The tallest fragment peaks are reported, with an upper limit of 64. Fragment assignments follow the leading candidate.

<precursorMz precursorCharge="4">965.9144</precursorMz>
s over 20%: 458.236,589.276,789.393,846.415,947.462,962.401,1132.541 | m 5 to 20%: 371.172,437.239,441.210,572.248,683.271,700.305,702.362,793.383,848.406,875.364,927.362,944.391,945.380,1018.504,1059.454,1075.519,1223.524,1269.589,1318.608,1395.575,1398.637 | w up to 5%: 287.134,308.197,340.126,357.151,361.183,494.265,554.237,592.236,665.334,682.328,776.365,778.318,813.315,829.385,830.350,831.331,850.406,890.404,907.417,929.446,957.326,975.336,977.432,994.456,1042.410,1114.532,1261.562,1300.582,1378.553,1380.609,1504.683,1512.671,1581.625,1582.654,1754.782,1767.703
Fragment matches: 361.183 y3; 458.236 y4; 589.276 y5; 702.362 y6; 789.393 y7; 846.415 y8; 947.462 y9; 1018.504 y10; 1075.519 y11; 1132.541 y12; 1318.608 y14; 1504.683 y16; 371.172 b3; 572.248 b5; 700.305 b6; 962.401 b8; 1059.454 b9; 1269.589 b11; 1398.637 b12; 1512.671 b14; 1754.782 b16; 287.134 y2-NH3; 441.210 y4-NH3; 829.385 y8-NH3; 929.446 y9-H2O; 1114.532 y12-H2O; 554.237 b5-H2O; 830.350 b7-NH3; 944.391 b8-H2O; 945.380 b8-NH3; 308.197 int PPL; 357.151 int GGNQ; 437.239 int PPLE; 494.265 int PPLEG
Leading candidate: SPWSNQFDPPLEGGNQGGSGGDGDGEGEGGATGSIMPGER (99%)
PTMs: none | Chemical formula: C158H234N48O64S | Error: +0.8 ppm | Share of listed intensity explained: 84% | Backbone bonds with an ion: 21 of 39 | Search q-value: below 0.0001 | Source protein: F-actin-capping protein subunit beta (SMACR_05175, A0A8S8ZTX3) | Protein positions: 74-113 | Taxon: Sordaria macrospora

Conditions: Taxon: Sordaria macrospora. Sample details: strain: R19027 (wild type); genotype: wild type; genome: PRJNA391581; material: mycelium; time: 7 days; medium: BMM liquid medium; method: trypsin digestion, pH 8. The digesting enzyme was trypsin.